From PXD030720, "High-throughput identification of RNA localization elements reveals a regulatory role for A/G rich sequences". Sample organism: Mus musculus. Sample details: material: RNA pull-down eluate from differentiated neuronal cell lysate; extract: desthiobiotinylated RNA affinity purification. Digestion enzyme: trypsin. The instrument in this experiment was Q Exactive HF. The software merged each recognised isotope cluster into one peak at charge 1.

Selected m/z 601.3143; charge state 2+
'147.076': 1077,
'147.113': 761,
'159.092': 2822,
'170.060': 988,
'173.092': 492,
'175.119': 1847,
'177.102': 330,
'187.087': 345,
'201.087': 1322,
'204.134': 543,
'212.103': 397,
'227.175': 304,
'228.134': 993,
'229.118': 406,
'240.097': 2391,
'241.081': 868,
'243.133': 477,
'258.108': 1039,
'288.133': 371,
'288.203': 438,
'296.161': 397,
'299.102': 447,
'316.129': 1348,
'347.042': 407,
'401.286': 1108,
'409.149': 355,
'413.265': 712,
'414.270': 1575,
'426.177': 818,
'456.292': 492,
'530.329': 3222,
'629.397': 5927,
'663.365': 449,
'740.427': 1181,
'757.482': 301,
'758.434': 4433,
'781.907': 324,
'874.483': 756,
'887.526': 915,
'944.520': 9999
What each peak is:
159.09 → immonium W
175.12 → y1
227.18 → internal LL
229.12 → internal EV
240.10 → b2-H2O
241.08 → b2-NH3
243.13 → internal EL
258.11 → b2
288.13 → internal WE-CO
288.20 → y2
316.13 → internal WE
401.29 → y3
426.18 → b3-H2O
530.33 → y4
629.40 → y5
740.43 → y6-H2O
758.43 → y6
944.52 → y7
Ranked matches: {"EQWEVELLR": 0.99}
Modified residues: none
Elemental formula: C54H84N14O17
Calculated monoisotopic mass: 1200.6139 Da
Error: +0.1 ppm
Intensity explained: 73%
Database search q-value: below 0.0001
Observed mass: 1200.614 Da